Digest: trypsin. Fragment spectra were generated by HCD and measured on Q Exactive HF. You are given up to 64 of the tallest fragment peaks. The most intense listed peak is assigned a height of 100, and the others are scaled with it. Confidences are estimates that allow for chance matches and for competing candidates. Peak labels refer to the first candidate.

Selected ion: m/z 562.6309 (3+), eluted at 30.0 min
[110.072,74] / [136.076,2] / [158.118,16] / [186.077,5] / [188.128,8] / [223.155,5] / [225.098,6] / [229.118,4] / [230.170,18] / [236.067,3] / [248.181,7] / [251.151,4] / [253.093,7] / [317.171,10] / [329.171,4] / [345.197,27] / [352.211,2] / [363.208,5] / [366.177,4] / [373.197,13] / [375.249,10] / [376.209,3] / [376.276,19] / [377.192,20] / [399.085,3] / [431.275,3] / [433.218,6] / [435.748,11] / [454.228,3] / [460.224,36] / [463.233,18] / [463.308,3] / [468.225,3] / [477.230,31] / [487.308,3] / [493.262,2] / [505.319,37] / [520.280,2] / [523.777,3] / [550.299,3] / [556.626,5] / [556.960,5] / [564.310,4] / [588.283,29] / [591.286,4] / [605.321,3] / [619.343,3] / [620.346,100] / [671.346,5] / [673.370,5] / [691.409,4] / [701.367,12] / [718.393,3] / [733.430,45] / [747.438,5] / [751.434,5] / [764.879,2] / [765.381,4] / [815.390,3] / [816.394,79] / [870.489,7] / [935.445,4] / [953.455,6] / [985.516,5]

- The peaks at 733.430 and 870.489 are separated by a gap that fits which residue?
  Delta = 137.059; match: histidine (H) (residue mass 137.059).

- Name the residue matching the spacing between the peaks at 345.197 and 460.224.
  Difference 115.027, in line with asparagine (N) with deamidation (residue mass 115.027).

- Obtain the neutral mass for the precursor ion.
  M = (m/z − 1.00728) × 3 = 1684.871 Da.

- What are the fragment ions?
  y1 376.276 | y2 505.319 | y3 620.346 | y4 733.430 | y5 870.489 | y5++ 435.748 | y6 985.516 | y6++ 493.262 | y9++ 671.346 | b1 345.197 | b2 460.224 | b3 588.283 | b4 701.367 | b5 816.394 | b6 953.455 | b6++ 477.230 | b8++ 591.286 | y2-H2O 487.308 | y8-NH3++ 605.321 | b6-H2O 935.445 | b6-H2O++ 468.225 | a4 673.370 | precursor-H2O+++ 556.626 | precursor-NH3+++ 556.960 | int HI-CO 223.155 | int DH-CO 225.098 | int ID 229.118 | int HI 251.151 | int DH 253.093 | int IDH 366.177 | imm. H 110.072 | tag ion 230.170

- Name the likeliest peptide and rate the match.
  (tmt)-N(deam)N(deam)QIDHIDEK(tmt) (firm)

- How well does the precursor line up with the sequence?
  The calculated m/z is 562.6297, so the error is +2.1 ppm.

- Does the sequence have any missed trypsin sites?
  Zero missed sites.

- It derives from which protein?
  Lumican (Lum, P51885), residues 75 to 84.